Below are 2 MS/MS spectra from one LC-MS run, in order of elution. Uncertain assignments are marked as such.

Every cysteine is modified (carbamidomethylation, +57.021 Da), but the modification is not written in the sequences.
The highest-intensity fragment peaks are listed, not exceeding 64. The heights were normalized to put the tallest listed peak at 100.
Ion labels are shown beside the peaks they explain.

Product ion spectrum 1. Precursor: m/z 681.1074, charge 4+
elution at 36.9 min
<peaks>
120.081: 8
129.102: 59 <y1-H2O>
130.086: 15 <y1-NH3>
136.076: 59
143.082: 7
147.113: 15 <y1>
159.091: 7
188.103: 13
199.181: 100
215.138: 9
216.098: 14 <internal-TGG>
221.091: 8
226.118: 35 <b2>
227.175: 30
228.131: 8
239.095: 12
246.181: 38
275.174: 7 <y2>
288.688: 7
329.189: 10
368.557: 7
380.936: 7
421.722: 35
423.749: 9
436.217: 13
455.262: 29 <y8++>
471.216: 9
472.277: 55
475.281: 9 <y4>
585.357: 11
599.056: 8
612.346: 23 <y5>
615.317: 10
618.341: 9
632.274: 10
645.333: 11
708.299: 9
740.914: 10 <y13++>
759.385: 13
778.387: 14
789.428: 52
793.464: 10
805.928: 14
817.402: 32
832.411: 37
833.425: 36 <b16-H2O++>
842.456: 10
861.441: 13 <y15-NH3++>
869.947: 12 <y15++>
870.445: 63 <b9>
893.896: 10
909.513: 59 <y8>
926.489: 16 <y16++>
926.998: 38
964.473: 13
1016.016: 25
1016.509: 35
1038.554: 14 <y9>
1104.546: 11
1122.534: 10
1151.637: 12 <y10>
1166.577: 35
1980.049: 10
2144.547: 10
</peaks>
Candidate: PQKDSTGGVLEESNKIEPSLHSLQK
ID confidence: probable
Formula: C116H193N33O42 | Cleavages seen: 11 of 24

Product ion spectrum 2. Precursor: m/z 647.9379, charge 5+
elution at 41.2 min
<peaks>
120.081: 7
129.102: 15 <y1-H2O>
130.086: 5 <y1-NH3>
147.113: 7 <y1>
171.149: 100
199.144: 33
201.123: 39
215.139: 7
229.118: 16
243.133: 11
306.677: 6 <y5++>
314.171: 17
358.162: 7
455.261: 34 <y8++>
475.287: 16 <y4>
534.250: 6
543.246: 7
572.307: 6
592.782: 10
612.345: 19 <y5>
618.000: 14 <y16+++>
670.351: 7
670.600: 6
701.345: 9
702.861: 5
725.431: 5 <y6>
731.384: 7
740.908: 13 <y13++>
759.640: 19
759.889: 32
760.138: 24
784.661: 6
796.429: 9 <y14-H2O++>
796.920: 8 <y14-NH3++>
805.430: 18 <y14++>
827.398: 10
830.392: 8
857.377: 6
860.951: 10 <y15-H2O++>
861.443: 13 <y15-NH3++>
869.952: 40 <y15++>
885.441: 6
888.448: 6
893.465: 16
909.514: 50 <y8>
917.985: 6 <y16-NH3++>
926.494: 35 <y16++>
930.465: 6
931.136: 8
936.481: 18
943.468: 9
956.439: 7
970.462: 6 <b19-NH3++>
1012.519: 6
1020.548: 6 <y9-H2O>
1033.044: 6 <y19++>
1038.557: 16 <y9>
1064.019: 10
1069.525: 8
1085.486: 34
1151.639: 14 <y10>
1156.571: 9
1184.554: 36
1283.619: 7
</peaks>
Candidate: EKKGAPQ[Deamidated]KDSTGGVLEESNKIEPSLHSLQK
ID confidence: possible
Could also be: EKKGAPQKDSTGGVLEESNKIEPSLHSLQK as its M+1 isotope, possible

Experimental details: This sample is of Homo sapiens origin. MS/MS fragmentation: HCD.